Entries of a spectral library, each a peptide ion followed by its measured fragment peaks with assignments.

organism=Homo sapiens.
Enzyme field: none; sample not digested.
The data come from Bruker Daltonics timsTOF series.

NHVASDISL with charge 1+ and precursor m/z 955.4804
624.268 [100] b6
737.355 [100] b7
351.172 [50] b3
824.383 [42] b8
938.457 [42] parent-NH3
422.210 [40] b4
607.245 [33] b6-NH3
709.354 [31] a7
806.366 [18] b8-H2O
841.437 [17] y8
720.321 [13] b7-NH3
252.106 [13] b2
509.243 [12] b5
920.455 [12]
755.413 [11]
606.258 [10] b6-H2O
937.464 [10] parent-H2O
486.252 [9]
638.290 [9]
704.376 [9] y7
842.417 [9]
334.146 [8]
405.185 [8] b4-NH3
474.209 [7]
692.331 [7]
491.229 [7] b5-H2O
789.356 [7]
589.227 [7]
458.252 [6]
235.081 [6]
336.157 [5]
373.167 [5] int(VASD)
719.339 [5] b7-H2O
572.214 [5]
387.179 [5] int(ASDI)
702.314 [4]
623.312 [4]
919.455 [4]
573.279 [3]
333.161 [3]
456.184 [3]
394.212 [3] a4
904.424 [3]
595.316 [3]
520.205 [3]
316.135 [3]
591.296 [3]
481.241 [2] a5
823.432 [2] y8-H2O
510.224 [2]
468.242 [2]
527.252 [2]
851.421 [2]
605.302 [2] y6
440.242 [2]
567.248 [2]
555.278 [2]
438.187 [2]
686.351 [2]
308.168 [2] int(HVA)
902.417 [2]
923.442 [2]
748.339 [2]
442.191 [2]
P(correct): 99%

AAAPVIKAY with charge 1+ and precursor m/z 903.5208
722.451 [100] b8
690.413 [59] y6
523.317 [40] b6
381.216 [29] y3
410.235 [27] b5
651.415 [23] b7
905.505 [20]
452.280 [20]
509.338 [18] int(PVIKA)
704.437 [17] b8-H2O
438.303 [16] int(PVIK)
382.239 [16] a5
494.291 [16] y4
814.412 [12]
310.207 [11] int(PVI)
526.315 [11]
495.319 [11] a6
761.447 [9] y7
353.247 [9]
906.451 [9]
491.327 [8]
311.173 [8] b4
694.451 [8] a8
478.298 [7]
885.514 [7] parent-H2O
339.199 [6] int(AAPV)
424.293 [6]
431.209 [5]
242.182 [5] int(IK)
595.360 [5]
595.222 [4]
686.339 [4]
479.216 [4]
580.374 [4]
679.402 [4]
268.123 [4]
654.333 [4]
740.479 [4]
905.304 [4]
426.264 [4]
653.422 [4]
768.470 [4]
472.199 [3]
528.193 [3]
482.219 [3]
562.350 [3]
463.151 [3]
851.246 [3]
886.412 [3]
689.226 [3]
472.332 [3]
241.148 [3]
886.304 [3]
519.162 [3]
908.107 [3]
571.232 [3]
636.327 [3]
516.238 [3]
630.416 [3]
407.262 [3]
852.447 [3]
468.175 [3]
506.229 [3]
546.238 [3]
P(correct): 99%

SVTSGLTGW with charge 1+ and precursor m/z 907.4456
517.285 [100]
628.323 [95] b7-H2O
414.196 [94] b5-H2O
527.278 [81] b6-H2O
685.345 [74] b8-H2O
646.334 [72] b7
545.288 [68] b6
703.344 [67] b8
721.347 [66] y7
499.254 [63]
620.300 [59] y6
432.207 [50] b5
889.420 [46] parent-H2O
363.164 [43] y3
610.307 [41]
396.184 [39]
460.229 [35]
602.289 [33] y6-H2O
618.341 [32] a7
515.249 [32] y5-H2O
442.227 [30]
428.207 [27]
667.333 [26]
509.267 [25]
533.261 [25] y5
909.419 [24]
446.217 [24]
339.158 [24]
359.184 [24] int(TSGL)
584.303 [23]
331.190 [23]
482.255 [20]
657.347 [20]
600.300 [20]
511.238 [19]
357.174 [19] b4-H2O
572.267 [19]
458.237 [18] y4-H2O
425.215 [18]
649.334 [16]
871.430 [15]
590.273 [15]
497.246 [15]
554.256 [14]
424.210 [14]
480.211 [14]
371.145 [14]
845.404 [14]
592.270 [13]
537.250 [13]
404.198 [13]
415.214 [13]
574.291 [13]
410.199 [12]
313.163 [12]
843.404 [12]
568.263 [12]
476.238 [12] y4
440.233 [11]
398.194 [11]
878.427 [11]
341.176 [11]
453.221 [11]
327.163 [10]
P(correct): 99%

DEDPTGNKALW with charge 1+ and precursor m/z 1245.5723
1041.486 [100] b10
928.394 [61] b9
886.483 [54] y8
1247.562 [35]
688.369 [20] y6
973.437 [17]
733.324 [14]
1167.498 [13]
1165.482 [12]
874.369 [12]
784.171 [12]
1227.553 [12] parent-H2O
954.226 [12]
569.296 [12] int(PTGNKA)
1199.557 [12]
756.363 [11]
868.461 [11] y8-H2O
839.355 [10] b8-H2O
972.217 [10]
682.375 [10]
940.228 [10]
858.370 [10]
666.064 [9]
740.081 [9]
769.289 [9]
1228.497 [9]
637.223 [9]
948.382 [9]
1019.033 [9]
880.330 [9]
911.443 [9]
1249.994 [8]
1068.228 [8]
892.495 [8]
619.170 [8]
866.314 [8]
1170.044 [8]
776.241 [8]
930.403 [8]
928.056 [8]
498.251 [8]
1015.376 [8]
589.107 [7]
871.092 [7]
967.535 [7]
307.130 [7]
1249.816 [7]
632.358 [7]
484.278 [7]
1247.306 [7]
1001.510 [7] y9
1229.384 [7]
524.272 [7]
900.492 [7]
483.110 [7]
876.377 [7]
361.106 [7]
418.228 [7]
741.321 [7]
616.222 [7]
789.415 [7] y7
1251.593 [7]
873.273 [7]
766.246 [7]
P(correct): 99%